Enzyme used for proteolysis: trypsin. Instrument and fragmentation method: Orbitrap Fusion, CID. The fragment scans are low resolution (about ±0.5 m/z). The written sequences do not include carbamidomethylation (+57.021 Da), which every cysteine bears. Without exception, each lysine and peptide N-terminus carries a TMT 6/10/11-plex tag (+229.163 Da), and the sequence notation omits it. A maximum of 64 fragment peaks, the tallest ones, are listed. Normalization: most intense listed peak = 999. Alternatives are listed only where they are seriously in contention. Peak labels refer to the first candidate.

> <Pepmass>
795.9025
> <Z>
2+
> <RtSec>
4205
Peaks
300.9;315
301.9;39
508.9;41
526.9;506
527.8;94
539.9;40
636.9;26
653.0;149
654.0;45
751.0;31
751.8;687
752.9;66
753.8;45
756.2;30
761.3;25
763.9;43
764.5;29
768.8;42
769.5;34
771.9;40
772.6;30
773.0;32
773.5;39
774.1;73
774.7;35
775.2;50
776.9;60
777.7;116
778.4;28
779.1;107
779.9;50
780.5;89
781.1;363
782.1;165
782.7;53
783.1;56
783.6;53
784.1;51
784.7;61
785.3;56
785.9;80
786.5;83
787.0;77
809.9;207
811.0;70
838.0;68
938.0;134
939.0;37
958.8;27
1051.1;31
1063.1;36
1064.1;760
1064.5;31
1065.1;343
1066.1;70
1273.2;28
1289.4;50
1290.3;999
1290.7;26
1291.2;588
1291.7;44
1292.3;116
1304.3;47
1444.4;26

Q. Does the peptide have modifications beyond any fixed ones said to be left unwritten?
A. Nope.

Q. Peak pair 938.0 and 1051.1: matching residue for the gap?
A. The step is 113.1; leucine or isoleucine (L/I) has residue mass 113.1 and matches it.

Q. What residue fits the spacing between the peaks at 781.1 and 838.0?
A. Here the gap is 56.9, a match for glycine (G) with its residue mass of 57.0.

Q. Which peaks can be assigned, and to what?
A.
300.9	y3+
508.9	y5-H2O+
526.9	y5+
527.8	y5+ 13C
539.9	b2+
653.0	b3+
654.0	b3+ 13C
781.1	b4+
782.1	b4+ 13C
786.5	precursor-H2O++
809.9	y8+
811.0	y8+ 13C
838.0	b5+
938.0	y9+
939.0	y9+ 13C
1051.1	y10+
1064.1	b7+
1273.2	b9-NH3+
1290.3	b9+
1444.4	b11+

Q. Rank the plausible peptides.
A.
1) FYLQGPEPEPGQ - 95%